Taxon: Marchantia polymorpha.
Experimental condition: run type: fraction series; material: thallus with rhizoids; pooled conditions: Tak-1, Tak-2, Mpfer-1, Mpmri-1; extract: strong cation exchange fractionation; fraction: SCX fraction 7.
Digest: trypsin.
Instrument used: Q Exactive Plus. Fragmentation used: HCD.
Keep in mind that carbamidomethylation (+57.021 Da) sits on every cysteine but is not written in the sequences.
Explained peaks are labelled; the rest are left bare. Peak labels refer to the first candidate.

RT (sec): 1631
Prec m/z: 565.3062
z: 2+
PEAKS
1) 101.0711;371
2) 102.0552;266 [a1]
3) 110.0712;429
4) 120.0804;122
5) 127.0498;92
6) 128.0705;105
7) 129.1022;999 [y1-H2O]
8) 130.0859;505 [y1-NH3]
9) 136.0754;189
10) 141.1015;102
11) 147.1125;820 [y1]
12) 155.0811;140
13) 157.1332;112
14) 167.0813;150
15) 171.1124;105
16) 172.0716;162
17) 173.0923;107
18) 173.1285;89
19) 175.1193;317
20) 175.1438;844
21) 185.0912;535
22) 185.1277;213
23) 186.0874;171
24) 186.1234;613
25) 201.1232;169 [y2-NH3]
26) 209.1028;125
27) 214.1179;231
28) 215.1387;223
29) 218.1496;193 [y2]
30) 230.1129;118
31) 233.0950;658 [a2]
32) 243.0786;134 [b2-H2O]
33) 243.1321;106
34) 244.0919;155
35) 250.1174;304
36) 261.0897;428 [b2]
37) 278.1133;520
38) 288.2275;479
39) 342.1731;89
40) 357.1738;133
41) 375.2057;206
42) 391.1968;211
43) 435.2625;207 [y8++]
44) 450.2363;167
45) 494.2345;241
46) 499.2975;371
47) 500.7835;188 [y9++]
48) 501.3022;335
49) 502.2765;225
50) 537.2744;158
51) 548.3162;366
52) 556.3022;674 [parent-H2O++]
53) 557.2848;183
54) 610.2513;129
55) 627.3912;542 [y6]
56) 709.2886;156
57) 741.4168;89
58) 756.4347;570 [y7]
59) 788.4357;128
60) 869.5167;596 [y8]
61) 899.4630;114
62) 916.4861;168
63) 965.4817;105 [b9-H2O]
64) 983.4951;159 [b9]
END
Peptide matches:
  EMLEGRPVAK	99%
Chemical formula: C48H84N14O15S; Theoretical neutral mass: 1128.5961 Da; Mass error: +1.5 ppm; Backbone bonds with an ion: 6 of 9; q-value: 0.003; Source protein: Small ribosomal subunit protein mS23 (AXG93_3546s1150, A0A176WQG6); Location: 120-129; Measured neutral mass: 1128.598 Da